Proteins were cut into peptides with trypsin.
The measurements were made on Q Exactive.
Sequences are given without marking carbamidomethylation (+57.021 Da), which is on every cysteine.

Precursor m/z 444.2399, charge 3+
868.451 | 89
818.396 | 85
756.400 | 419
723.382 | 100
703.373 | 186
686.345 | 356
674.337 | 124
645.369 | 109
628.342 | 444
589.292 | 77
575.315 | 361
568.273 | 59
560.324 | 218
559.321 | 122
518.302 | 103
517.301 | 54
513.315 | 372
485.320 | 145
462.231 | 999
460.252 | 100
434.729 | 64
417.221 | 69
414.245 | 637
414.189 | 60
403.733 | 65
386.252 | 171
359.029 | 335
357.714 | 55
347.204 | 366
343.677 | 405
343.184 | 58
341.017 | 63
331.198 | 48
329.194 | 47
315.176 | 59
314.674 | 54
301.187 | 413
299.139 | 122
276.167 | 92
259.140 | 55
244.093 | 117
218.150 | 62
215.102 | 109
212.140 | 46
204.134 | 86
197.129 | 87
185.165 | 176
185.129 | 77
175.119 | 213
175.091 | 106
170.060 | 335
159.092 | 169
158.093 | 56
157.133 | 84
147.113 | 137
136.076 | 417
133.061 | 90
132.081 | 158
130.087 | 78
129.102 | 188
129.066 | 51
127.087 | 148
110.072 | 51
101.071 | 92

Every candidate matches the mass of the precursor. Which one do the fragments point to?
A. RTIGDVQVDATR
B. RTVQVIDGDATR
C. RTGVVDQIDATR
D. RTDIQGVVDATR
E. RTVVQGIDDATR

Best fit: C
Matched fragment ions of the b and y series: 4 for A, 4 for B, 14 for C, 4 for D and 4 for E.

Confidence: 99%
Peak assignments: y1+ = 175.119 | y2+ = 276.167 | y3+ = 347.204 | y4+ = 462.231 | y5+ = 575.315 | y6+ = 703.373 | y7+ = 818.396 | b3+ = 315.176 | b3++ = 158.093 | b4+ = 414.245 | b5+ = 513.315 | b6+ = 628.342 | b6++ = 314.674 | b7+ = 756.400 | y2-NH3+ = 259.140 | y3-H2O+ = 329.194 | y6-NH3+ = 686.345 | y6-H2O++ = 343.184 | y6-NH3++ = 343.677 | a4+ = 386.252 | a5+ = 485.320 | internal VD = 215.102 | internal DQ = 244.093 | immonium Q = 101.071